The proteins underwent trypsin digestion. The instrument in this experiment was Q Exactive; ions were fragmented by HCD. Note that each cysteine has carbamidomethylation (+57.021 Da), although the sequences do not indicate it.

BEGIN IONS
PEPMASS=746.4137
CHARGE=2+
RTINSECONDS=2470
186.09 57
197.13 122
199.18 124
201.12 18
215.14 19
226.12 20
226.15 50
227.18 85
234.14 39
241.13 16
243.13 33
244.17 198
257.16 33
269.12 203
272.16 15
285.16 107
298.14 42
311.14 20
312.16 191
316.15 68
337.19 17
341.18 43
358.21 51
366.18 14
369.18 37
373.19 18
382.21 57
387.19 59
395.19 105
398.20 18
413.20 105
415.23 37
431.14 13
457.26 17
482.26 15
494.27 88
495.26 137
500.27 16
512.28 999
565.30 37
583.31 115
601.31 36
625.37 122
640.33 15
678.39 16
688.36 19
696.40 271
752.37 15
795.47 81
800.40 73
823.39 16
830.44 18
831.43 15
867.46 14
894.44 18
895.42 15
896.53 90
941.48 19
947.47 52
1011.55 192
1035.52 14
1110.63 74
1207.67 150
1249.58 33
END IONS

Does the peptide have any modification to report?
No.

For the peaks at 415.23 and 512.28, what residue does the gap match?
Gap: 97.05 | Match: proline (P) | Residue mass: 97.05

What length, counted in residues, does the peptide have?
15 residues long.

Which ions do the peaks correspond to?
y2 +PK (244.17); y3 +N (358.21); y4 +G (415.23); y5 +P (512.28); y6 +L (625.37); y7 +A (696.40); y8 +V (795.47); y10 +DT (1011.55); y12 +PV (1207.67); b3 +VGQ (285.16); b4 +P (382.21); b9 (867.46); y2-H2O (226.15); y3-NH3 (341.18); y4-NH3 (398.20); y5-NH3 (495.26); y14-NH3^2 (688.36); a3 (257.16); internal GQ (186.09); internal PV (197.13); internal TV (201.12); internal QP (226.12); internal PGN (269.12); internal TVA (272.16); internal VDT-H2O (298.14); internal PVD (312.16); internal VDT (316.15); internal PGNP (366.18); internal DTVA (387.19); internal PVDT (413.20); internal PVDTVA (583.31)

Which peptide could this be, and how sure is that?
VGQPVDTVALPGNPK (99%)

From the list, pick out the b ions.
b3, b4 and b9.

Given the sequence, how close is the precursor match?
m/z (calc) = 746.4119; error = +2.4 ppm.